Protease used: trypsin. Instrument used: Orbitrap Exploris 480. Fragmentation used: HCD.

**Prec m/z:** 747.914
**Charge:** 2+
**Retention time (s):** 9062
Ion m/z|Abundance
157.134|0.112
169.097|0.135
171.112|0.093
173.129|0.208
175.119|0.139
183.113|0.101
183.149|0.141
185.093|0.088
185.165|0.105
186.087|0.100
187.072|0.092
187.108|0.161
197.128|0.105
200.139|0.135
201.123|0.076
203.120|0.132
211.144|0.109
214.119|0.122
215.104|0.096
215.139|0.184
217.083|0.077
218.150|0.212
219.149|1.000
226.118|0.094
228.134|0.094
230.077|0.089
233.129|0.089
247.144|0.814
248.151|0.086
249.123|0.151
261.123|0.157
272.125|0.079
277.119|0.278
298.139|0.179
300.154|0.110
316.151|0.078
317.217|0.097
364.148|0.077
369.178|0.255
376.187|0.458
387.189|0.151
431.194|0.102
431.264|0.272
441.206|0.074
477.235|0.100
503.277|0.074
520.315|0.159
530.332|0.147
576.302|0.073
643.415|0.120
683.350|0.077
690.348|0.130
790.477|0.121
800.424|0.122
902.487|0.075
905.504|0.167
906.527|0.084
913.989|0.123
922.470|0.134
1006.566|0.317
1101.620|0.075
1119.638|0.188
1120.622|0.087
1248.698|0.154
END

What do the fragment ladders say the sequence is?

The precursor at m/z 747.914, charge 2+, has a neutral mass of 1493.813 Da.

y series, read from the C-terminus, starting from water plus a proton (19.018):
y2 218.150: +199.132 = a gap, perhaps A + K
y3 317.217: +99.067 = V
y4 431.264: +114.047 = N
y5 530.332: +99.068 = V
y6 643.415: +113.083 = L/I
y7 790.477: +147.062 = F
y8 905.504: +115.027 = D
y9 1006.566: +101.062 = T
y10 1119.638: +113.072 = L/I
y11 1248.698: +129.060 = E
What remains between the final y ion and the whole peptide (MH+)? 246.12 = a gap, perhaps F + V, or M(+15.99) + V

b series from the N-terminal end, starting value H+ (1.007):
b2 247.144: +246.137 = a gap, perhaps F + V
b3 376.187: +129.043 = E

Reading, N- to C-terminus: <246.137>ELTDFLVNV<199.132> (unresolved stretches are given as masses). L stands for leucine or isoleucine, which have the same mass.

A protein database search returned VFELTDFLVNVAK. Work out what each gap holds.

VF accounts for the 246.137 gap (calc. 246.137).
AK accounts for the 199.132 gap (calc. 199.132).
Its calculated mass is 1493.813 Da, and the precursor gives 1493.813.

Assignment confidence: near certain, 99%
Fragment ions:
y2: 218.150
y3: 317.217
y4: 431.264
y5: 530.332
y6: 643.415
y7: 790.477
y8: 905.504
y9: 1006.566
y10: 1119.638
y11: 1248.698
b2: 247.144
b3: 376.187
y2-H2O: 200.139
y2-NH3: 201.123
y10-H2O: 1101.620
a2: 219.149
int VA: 171.112
int LT-H2O: 197.128
int VN: 214.119
int LT: 215.139
int TD: 217.083
int FE-CO: 249.123
int FE: 277.119
int TDF: 364.148
int LTDF: 477.235